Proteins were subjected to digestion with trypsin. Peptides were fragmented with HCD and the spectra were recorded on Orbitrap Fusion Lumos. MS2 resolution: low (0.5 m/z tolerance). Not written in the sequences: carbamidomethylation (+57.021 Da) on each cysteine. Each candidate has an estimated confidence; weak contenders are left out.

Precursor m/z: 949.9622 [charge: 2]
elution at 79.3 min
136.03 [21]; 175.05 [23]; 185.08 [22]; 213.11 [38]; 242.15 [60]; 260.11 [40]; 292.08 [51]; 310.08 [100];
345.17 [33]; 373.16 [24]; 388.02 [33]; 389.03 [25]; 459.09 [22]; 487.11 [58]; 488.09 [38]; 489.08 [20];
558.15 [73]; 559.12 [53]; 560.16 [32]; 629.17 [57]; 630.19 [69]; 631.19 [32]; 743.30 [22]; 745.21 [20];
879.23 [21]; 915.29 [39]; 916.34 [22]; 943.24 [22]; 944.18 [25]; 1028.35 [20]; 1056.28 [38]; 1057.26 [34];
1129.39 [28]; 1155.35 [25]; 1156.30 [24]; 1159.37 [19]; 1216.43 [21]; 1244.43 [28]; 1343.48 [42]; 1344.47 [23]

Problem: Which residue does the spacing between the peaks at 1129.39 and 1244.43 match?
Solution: Subtraction gives 115.04, which matches the residue mass of aspartate (D) (115.03).

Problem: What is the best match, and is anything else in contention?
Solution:
#1 LDNNVVDTLGLDYEYR, confident

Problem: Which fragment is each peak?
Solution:
y1 +R 175.05
y4 +YEY 630.19
y5 +D 745.21
y7 +GL 915.29
y8 +L 1028.35
y9 +T 1129.39
y10 +D 1244.43
y11 +V 1343.48
immonium Y 136.03
y4 isotope 631.19
y7 isotope 916.34
y11 isotope 1344.47

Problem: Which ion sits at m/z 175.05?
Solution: The peak at m/z 175.05 belongs to y1, i.e. the last residue (R), charge 1+.

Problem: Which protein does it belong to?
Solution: Metalloendopeptidase (A0A913Y2P2), residues 218 to 233.

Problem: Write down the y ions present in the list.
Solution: y1, y4, y5, y7, y8, y9, y10 and y11.